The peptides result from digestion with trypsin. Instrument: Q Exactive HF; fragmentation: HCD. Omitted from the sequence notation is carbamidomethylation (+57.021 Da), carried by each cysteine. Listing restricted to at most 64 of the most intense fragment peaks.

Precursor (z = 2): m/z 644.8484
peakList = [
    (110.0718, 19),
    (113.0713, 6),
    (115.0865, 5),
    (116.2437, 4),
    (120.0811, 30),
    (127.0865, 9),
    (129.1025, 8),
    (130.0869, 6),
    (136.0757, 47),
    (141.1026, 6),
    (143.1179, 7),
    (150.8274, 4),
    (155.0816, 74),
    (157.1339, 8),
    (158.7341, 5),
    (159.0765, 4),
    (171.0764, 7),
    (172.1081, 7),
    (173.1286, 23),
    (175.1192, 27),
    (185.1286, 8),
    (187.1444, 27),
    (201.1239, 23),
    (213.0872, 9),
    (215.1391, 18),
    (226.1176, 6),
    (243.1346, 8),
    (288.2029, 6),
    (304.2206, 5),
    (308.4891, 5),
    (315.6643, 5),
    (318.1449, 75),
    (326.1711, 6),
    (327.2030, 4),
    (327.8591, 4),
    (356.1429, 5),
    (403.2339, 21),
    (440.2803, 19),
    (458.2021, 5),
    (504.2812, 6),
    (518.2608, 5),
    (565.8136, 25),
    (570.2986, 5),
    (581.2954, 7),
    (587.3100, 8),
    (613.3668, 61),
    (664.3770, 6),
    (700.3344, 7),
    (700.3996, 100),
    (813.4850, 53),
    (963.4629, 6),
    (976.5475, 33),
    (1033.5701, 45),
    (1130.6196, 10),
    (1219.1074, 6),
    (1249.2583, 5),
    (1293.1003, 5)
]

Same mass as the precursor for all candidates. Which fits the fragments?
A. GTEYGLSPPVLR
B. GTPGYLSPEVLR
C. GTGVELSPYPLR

Option B: GTPGYLSPEVLR.

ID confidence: 99%
What each peak is: 127.0865 is internal-PG-CO, 136.0757 is immonium Y, 155.0816 is internal-PG, 159.0765 is b2+, 173.1286 is internal-LS-CO, 175.1192 is y1+, 201.1239 is internal-LS, 288.2029 is y2+, 318.1449 is internal-PGY, 326.1711 is internal-PEV, 458.2021 is b5-H2O+, 518.2608 is internal-PGYLS, 565.8136 is y10++, 613.3668 is y5+, 700.3996 is y6+, 813.4850 is y7+, 976.5475 is y8+, 1033.5701 is y9+, 1130.6196 is y10+